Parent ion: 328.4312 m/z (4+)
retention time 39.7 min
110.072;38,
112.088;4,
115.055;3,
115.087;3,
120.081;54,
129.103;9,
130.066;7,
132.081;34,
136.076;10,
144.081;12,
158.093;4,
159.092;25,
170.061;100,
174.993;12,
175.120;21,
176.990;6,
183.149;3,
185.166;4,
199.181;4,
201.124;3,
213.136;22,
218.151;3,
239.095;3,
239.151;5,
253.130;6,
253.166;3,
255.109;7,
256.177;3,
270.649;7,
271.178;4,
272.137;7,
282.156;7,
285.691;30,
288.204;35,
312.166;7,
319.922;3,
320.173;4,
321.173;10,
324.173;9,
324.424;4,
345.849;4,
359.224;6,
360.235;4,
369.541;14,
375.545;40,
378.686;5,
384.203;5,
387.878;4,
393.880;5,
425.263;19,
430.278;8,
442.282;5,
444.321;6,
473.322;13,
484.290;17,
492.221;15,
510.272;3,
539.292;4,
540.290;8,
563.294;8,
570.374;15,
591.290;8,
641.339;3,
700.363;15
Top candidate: WVRLDTDHLR
Conf.: 99%
Mods: none | Elemental formula: C58H91N19O16 | Theoretical neutral mass: 1309.6891 Da | Explained intensity: 36% | From protein: Arf-GAP with Rho-GAP domain, ANK repeat and PH domain-containing protein 1 (ARAP1, Q96P48) | Position in protein: 349-358 | Taxon: Homo sapiens | Residues whose order the peaks leave open: V2-L4
What each peak is: imm H = 110.07, imm R-17 = 112.09, y1-17 = 158.09, imm W = 159.09, y1 = 175.12, y3^2+ = 213.14, y4^2+ = 270.65, y2-17 = 271.18, y2 = 288.20, y5-18^2+ = 312.17, y5^2+ = 321.17, p-17^4+ = 324.17, p-17^4+ isotope = 324.42, y9^3+ = 375.55, y6^2+ = 378.69, y3 = 425.26, int(VRLD) = 484.29, y4 = 540.29, y5 = 641.34

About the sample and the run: Biological source: Homo sapiens. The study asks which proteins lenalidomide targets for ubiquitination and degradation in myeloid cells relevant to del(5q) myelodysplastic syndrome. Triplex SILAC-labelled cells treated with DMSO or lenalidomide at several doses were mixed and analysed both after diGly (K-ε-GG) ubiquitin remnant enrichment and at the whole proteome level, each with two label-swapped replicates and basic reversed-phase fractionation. Conditions of this sample: extract: whole proteome; method: triplex SILAC (light/medium/heavy), basic reversed-phase fractionation, Q Exactive; silac mix: light DMSO, medium lenalidomide 1 uM, heavy lenalidomide 10 uM; fraction: 13. Enzymatic digestion was performed using trypsin. The peptide ions were fragmented by HCD.